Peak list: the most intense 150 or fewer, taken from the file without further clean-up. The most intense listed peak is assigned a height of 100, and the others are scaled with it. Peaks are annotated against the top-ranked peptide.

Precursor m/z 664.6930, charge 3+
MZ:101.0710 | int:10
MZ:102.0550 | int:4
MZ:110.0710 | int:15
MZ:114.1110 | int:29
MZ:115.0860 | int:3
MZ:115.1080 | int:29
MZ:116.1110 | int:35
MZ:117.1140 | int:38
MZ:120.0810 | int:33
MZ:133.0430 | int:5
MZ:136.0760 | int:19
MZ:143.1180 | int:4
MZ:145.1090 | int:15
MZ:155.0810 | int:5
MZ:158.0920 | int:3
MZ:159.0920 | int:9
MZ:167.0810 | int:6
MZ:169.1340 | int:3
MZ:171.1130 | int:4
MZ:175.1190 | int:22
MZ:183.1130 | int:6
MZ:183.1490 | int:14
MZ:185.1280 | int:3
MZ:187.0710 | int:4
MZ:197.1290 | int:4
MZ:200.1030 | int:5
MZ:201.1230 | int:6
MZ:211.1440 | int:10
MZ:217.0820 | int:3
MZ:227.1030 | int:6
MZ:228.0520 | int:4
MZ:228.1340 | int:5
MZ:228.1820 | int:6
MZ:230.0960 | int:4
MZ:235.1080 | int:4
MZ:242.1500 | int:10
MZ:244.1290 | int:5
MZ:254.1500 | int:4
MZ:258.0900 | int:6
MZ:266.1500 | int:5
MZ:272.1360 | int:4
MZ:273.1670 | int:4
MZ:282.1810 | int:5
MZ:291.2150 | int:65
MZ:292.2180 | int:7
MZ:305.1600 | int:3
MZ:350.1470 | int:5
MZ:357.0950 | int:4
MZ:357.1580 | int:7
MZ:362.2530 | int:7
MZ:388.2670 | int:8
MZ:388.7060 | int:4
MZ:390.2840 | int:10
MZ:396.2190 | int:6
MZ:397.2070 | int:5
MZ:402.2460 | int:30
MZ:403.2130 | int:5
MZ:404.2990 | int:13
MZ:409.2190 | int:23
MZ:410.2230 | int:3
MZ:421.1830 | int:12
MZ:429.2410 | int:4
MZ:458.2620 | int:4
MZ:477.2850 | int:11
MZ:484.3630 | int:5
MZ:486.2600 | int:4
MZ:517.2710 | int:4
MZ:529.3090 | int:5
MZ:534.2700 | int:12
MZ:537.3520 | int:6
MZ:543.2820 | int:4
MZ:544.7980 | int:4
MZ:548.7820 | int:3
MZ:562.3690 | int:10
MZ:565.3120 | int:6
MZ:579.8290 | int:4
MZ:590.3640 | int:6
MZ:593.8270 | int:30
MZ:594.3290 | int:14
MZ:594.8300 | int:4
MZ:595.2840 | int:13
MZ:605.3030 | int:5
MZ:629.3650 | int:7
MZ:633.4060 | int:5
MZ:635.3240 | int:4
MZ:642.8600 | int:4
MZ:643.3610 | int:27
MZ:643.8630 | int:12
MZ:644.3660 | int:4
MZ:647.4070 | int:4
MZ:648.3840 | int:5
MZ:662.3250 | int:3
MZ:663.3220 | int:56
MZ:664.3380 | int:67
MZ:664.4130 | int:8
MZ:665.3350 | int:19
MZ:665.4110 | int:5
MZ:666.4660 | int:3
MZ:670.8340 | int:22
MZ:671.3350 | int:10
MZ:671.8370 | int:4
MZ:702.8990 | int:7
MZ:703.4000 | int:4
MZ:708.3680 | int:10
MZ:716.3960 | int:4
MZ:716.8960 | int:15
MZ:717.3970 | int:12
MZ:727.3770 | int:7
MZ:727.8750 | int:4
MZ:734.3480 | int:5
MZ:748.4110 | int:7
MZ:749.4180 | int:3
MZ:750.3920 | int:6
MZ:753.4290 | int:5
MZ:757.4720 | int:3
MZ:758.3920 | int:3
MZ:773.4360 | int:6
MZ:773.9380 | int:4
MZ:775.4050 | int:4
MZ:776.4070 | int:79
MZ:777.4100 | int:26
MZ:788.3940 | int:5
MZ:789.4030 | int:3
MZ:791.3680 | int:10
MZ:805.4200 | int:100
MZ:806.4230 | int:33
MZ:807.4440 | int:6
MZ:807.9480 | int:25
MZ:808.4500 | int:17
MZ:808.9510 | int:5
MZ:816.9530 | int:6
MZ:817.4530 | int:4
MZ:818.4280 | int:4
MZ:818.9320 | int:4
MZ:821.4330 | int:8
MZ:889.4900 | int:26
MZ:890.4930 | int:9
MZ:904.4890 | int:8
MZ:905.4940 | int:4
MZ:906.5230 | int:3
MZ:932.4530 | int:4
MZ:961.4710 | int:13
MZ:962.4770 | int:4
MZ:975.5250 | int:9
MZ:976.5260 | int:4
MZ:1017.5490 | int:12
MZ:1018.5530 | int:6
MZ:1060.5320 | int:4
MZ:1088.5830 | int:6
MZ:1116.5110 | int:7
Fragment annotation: 805.4200 y(7); 776.4070 b(6); 117.1140 tag reporter; 116.1110 tag reporter; 120.0810 imm. F; 806.4230 y(7) iso1; 115.1080 tag reporter; 114.1110 tag reporter; 777.4100 b(6) iso1; 889.4900 b(7); 409.2190 y(3); 175.1190 y(1); 145.1090 whole tag; 595.2840 y(5); 1017.5490 b(8); 708.3680 y(6); 101.0710 imm. Q; 975.5250 y(9); 890.4930 b(7) iso1; 904.4890 y(8); 748.4110 a(6); 1088.5830 b(9); 1018.5530 b(8) iso1; 788.3940 y(7)-NH3; 397.2070 internal-PLAD; 282.1810 internal-PLA; 403.2130 y(7)^2+; 273.1670 b(1); 102.0550 imm. E; 905.4940 y(8) iso1; 976.5260 y(9) iso1; 410.2230 y(3) iso1; 789.4030 y(7)-NH3 iso1; 158.0920 y(1)-NH3; 758.3920 b(6)-H2O; 749.4180 a(6) iso1; 305.1600 y(2)-NH3
Peptide: [iTRAQ4plex]-QGFGELLQAVPLADSFR (prob. 99%)
Mods: an iTRAQ 4-plex tag on the N-terminus; Molecular formula: C88[13C]3H142N23[15N]O26; Calculated monoisotopic mass: 1991.0598 Da; Precursor error: -1.3 ppm; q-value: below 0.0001; Protein: DNA repair nuclease/redox regulator APEX1 (Apex1, P28352); Protein positions: 237-253

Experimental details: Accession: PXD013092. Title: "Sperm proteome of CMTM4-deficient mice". Origin (species): Mus musculus. Experimental condition: material: sperm; itraq mix: Cmtm4 knockout and wild type. Cleaved with trypsin. The mass spectrometer used for acquisition was Q Exactive.